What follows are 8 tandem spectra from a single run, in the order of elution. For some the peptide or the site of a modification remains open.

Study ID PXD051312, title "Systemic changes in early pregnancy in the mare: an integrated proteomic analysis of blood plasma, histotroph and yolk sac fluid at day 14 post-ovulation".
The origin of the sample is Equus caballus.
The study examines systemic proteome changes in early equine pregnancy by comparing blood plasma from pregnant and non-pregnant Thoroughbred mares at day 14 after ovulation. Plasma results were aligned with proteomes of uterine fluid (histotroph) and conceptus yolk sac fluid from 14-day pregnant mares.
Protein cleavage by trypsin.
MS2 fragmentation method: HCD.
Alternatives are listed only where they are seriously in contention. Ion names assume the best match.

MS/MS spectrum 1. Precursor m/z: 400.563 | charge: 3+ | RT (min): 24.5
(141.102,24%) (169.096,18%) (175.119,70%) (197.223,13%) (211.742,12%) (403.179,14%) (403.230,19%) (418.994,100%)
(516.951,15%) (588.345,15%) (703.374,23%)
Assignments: y1 = 175.119, y3 = 403.230, y5 = 588.345, y6 = 703.374
Top candidate: KSPALDGKVER
Probability correct: 0.90
Alternative assignments: none
PTMs: none; Monoisotopic mass: 1198.6670 Da; Matched intensity: 39%; Cleavages seen: 4 of 10

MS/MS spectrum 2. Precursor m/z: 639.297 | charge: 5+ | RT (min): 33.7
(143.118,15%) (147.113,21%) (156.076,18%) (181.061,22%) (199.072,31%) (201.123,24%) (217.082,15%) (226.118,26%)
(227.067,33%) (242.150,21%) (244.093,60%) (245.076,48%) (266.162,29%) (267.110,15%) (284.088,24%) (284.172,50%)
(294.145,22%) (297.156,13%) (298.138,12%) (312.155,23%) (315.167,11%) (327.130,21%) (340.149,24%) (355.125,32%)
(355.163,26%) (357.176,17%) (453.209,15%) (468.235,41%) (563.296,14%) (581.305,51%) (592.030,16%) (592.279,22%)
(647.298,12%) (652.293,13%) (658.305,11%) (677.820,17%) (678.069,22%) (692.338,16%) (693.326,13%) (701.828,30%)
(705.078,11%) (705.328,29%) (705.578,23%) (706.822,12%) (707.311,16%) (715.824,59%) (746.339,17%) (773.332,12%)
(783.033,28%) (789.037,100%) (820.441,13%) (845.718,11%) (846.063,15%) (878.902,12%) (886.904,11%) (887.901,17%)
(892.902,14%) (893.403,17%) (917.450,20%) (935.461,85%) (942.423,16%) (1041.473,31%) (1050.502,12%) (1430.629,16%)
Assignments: y1 = 147.113, y2 = 284.172, y5 = 581.305, y8 = 935.461, y8^2 = 468.235, y11^2 = 658.305, y12 = 1430.629, y12^2 = 715.824, y13^2 = 773.332, y15^2 = 887.901, y20^3 = 789.037, b2 = 245.076, y2-H2O = 266.162, y5-H2O = 563.296, y6-H2O = 692.338, y6-NH3 = 693.326, y8-H2O = 917.450, y12-NH3^2 = 707.311, y15-H2O^2 = 878.902, b2-H2O = 227.067, b3-H2O = 340.149, a2 = 217.082, internal PQ = 226.118, internal LQ = 242.150, internal NE = 244.093, internal EH = 267.110, internal EPA = 298.138, internal PQE = 355.163, internal DLQ = 357.176, internal PQEPAE = 652.293
Top candidate: EDLQGDAVPERHATKDDNEHPQEPAEHK
Probability correct: 0.90
Alternative assignments: none
PTMs: none; Monoisotopic mass: 3191.4504 Da; Matched intensity: 58%; Cleavages seen: 10 of 27

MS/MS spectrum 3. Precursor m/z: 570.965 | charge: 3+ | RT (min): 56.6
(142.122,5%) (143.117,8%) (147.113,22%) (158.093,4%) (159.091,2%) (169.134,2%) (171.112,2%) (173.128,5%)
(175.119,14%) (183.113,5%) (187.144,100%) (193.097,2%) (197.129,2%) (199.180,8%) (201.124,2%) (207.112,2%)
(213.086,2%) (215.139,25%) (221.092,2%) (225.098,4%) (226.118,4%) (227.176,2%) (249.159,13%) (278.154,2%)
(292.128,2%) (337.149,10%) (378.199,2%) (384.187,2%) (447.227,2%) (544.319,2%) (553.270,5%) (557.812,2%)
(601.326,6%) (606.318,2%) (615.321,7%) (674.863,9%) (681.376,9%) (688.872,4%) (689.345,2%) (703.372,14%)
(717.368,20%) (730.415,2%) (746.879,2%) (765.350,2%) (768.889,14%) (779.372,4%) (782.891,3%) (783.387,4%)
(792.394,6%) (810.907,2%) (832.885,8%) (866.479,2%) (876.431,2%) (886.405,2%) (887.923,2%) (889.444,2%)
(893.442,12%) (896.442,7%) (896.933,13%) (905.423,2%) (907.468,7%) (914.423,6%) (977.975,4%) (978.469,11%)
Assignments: y1 = 147.113, y2 = 278.154, b2 = 171.112, b11^2 = 615.321, b13^2 = 717.368, b14^2 = 782.891, b8-NH3 = 866.479, b11-H2O^2 = 606.318, a2 = 143.117, b14^2 isotope = 783.387
Top candidate: IGREVATRMQSFGMK
Probability correct: 0.90
Alternative assignments: none
PTMs: none; Monoisotopic mass: 1709.8705 Da; Matched intensity: 16%; Cleavages seen: 4 of 14; Protein match: D-3-phosphoglycerate dehydrogenase (PHGDH, F7A9G6); Protein positions: 163-177

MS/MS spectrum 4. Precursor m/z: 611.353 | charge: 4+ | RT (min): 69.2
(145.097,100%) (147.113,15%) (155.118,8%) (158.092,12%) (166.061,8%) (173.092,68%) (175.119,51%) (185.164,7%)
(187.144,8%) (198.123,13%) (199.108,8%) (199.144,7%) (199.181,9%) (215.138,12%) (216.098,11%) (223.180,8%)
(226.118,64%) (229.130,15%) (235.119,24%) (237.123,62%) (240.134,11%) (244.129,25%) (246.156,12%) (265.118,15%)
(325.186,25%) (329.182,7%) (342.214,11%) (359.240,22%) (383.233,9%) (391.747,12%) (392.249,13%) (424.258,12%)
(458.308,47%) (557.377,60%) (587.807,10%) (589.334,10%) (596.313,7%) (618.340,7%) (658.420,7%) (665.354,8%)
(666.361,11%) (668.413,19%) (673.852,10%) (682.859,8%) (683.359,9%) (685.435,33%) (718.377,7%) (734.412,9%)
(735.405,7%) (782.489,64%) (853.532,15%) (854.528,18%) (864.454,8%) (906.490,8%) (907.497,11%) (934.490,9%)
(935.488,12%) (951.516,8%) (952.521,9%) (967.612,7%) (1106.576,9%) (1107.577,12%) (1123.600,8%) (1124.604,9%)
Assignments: y1 = 175.119, y2 = 246.156, y3 = 359.240, y4 = 458.308, y5 = 557.377, y6 = 685.435, y7 = 782.489, y7^2 = 391.747, y8 = 853.532, b2 = 173.092, b3 = 244.129, b7 = 665.354, b9 = 906.490, b11 = 1106.576, y1-NH3 = 158.092, y2-NH3 = 229.130, y3-NH3 = 342.214, y6-NH3 = 668.413, y7-NH3^2 = 383.233, b3-H2O = 226.118, a2 = 145.097, internal VV = 199.144, internal PQV = 325.186, internal AEK = 329.182, internal PQVV = 424.258, b11 isotope = 1107.577
Top candidate: TAAAGHRLQAEKELLAPQVVLAR
Probability correct: 0.99
Alternative assignments: none
PTMs: none; Monoisotopic mass: 2441.3867 Da; Matched intensity: 63%; Cleavages seen: 13 of 22; Protein match: Alpha-mannosidase (MAN2B1, A0A3Q2L4I6); Protein positions: 849-871

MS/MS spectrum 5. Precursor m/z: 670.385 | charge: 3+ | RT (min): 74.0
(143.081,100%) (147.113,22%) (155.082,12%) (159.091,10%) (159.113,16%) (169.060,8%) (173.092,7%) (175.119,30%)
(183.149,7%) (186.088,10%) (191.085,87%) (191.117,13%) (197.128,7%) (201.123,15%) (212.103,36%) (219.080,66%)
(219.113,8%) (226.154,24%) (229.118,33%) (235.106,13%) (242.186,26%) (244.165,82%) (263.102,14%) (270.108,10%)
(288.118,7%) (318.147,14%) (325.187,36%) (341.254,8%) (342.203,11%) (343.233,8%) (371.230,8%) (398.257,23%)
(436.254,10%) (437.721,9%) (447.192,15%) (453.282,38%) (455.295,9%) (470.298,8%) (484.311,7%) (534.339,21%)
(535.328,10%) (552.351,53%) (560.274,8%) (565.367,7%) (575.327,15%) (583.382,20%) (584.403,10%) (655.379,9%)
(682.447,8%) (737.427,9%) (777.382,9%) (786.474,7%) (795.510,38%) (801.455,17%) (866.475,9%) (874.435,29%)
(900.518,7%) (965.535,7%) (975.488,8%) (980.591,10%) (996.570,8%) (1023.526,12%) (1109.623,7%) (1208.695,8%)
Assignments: y1 = 147.113, y2 = 244.165, y3 = 343.233, y7 = 795.510, y7^2 = 398.257, y9 = 980.591, y10 = 1109.623, y11 = 1208.695, b2 = 219.080, b3 = 318.147, b4 = 447.192, b5 = 560.274, b7 = 801.455, b8 = 900.518, y2-H2O = 226.154, a2 = 191.085, internal PNL = 325.187, internal KIV = 341.254, internal VEL = 342.203, internal ELK = 371.230, internal PNLK = 453.282, internal NLKV = 455.295, internal VELK = 470.298, internal ELKI = 484.311, internal PNLKV = 552.351
Top candidate: SMVELKIVEGQPNLKVPK
Probability correct: 0.99
Alternative assignments: none
PTMs: none; Monoisotopic mass: 2008.1391 Da; Matched intensity: 51%; Cleavages seen: 11 of 17; Protein match: Polymeric immunoglobulin receptor (PIGR, A0A9L0T780); Protein positions: 553-570
Probably mixed in: ATDFVVPGPGRVEITYTPSDGSQKR (4+, m/z 670.10): b2 = 173.092, y1 = 175.119, b3 = 288.118, y5 = 575.327, y7 = 777.382, y8 = 874.435, y9 = 975.488

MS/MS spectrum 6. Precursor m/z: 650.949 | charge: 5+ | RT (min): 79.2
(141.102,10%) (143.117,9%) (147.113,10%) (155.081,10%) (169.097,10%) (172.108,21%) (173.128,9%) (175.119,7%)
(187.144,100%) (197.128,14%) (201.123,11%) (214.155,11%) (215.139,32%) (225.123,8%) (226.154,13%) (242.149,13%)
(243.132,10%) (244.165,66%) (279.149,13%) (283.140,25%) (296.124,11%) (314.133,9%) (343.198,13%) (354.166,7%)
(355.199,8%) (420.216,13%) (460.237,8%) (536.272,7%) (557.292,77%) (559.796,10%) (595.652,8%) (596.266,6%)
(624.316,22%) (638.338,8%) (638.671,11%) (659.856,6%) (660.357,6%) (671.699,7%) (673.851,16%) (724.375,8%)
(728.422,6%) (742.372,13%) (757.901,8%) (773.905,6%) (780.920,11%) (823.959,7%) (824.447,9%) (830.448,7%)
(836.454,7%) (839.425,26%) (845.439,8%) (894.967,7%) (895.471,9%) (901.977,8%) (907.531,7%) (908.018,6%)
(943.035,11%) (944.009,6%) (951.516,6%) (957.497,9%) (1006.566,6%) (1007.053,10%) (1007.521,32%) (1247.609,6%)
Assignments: y1 = 147.113, y2 = 244.165, y4 = 460.237, y5 = 557.292, y5^2 = 279.149, y7 = 742.372, y8 = 839.425, y8^2 = 420.216, y10 = 1007.521, b2 = 215.139, b3 = 343.198, y2-H2O = 226.154, y3-H2O = 355.199, b2-H2O = 197.128, a2 = 187.144, internal PA-CO = 141.102, internal GP = 155.081, internal PA = 169.097, internal LS-CO = 173.128, internal LS = 201.123, internal LQ-CO = 214.155, internal LE-H2O = 225.123, internal LQ = 242.149, internal LE = 243.132, internal PGQ = 283.140, internal PSE-H2O = 296.124, internal PSE = 314.133, internal PGQPSE = 596.266
Top candidate: TLQLELSLPHRPLGPPEHEVPAPGQPSEPK
Probability correct: 0.90
Alternative assignments: none
PTMs: none; Monoisotopic mass: 3249.7146 Da; Matched intensity: 65%; Cleavages seen: 9 of 29

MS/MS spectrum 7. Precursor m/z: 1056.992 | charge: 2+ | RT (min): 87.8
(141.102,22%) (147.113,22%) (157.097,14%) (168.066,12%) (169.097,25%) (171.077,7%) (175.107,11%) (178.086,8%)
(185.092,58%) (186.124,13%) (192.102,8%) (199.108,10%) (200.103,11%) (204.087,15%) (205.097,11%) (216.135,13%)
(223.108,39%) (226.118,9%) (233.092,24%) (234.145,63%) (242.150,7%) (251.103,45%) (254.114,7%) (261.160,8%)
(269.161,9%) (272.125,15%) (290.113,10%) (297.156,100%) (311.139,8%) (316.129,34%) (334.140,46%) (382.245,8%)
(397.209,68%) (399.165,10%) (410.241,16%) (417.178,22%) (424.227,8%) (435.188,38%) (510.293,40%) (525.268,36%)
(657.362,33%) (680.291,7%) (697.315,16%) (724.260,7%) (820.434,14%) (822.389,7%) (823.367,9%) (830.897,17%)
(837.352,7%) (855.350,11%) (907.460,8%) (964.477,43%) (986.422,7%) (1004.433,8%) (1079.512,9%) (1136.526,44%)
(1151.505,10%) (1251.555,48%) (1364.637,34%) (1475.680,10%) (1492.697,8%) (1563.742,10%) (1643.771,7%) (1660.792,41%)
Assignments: y1 = 147.113, y5 = 657.362, y7 = 907.460, b2 = 199.108, a3 = 242.150
Top candidate: TPASDPHGDNLTYSVFYTK
Probability correct: 0.35
Alternative assignments: none

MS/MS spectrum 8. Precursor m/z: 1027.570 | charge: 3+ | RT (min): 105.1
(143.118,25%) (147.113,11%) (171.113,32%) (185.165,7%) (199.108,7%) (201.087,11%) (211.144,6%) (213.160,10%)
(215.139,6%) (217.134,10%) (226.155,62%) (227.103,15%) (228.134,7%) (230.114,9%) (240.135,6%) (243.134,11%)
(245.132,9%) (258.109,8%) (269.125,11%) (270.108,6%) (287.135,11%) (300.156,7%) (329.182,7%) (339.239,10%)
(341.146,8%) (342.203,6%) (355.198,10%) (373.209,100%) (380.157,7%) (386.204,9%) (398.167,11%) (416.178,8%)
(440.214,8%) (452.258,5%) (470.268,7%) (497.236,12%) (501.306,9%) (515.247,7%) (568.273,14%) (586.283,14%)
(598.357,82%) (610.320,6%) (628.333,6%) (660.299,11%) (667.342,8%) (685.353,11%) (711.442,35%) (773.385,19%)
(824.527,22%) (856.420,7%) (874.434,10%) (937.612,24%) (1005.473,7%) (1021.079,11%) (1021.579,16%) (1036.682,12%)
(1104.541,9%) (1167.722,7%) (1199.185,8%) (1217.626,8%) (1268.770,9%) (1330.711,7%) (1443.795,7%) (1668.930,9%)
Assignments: y1 = 147.113, y3 = 373.209, y4 = 501.306, y5 = 598.357, y6 = 711.442, y7 = 824.527, y8 = 937.612, y9 = 1036.682, y10 = 1167.722, y11 = 1268.770, y15 = 1668.930, y18^2 = 1021.079, b2 = 171.113, b3 = 300.156, b6 = 586.283, b7 = 685.353, y3-H2O = 355.198, b5-H2O = 440.214, b6-H2O = 568.273, b7-H2O = 667.342, a2 = 143.118, parent-H2O^3 = 1021.579, internal VI-CO = 185.165, internal PE-CO = 199.108, internal AE = 201.087, internal LP = 211.144, internal VI = 213.160, internal IT = 215.139, internal PK = 226.155, internal PE = 227.103, internal QV = 228.134, internal TQ = 230.114, internal IE = 243.134, internal AEG = 258.109, internal GTQ-H2O = 269.125, internal GTQ = 287.135, internal TQV = 329.182, internal LPK = 339.239, internal VIE = 342.203, internal GTQV = 386.204, internal EGTQ = 416.178, internal PFKGDD = 660.299
Top candidate: VAEGTQVIELPFKGDDITMVLILPKPEK
Probability correct: 0.99
Alternative assignments: none
PTMs: none; Monoisotopic mass: 3079.6879 Da; Matched intensity: 79%; Cleavages seen: 16 of 27; Protein match: Antithrombin-III (SERPINC1, A0A9L0S3J2); Protein positions: 357-384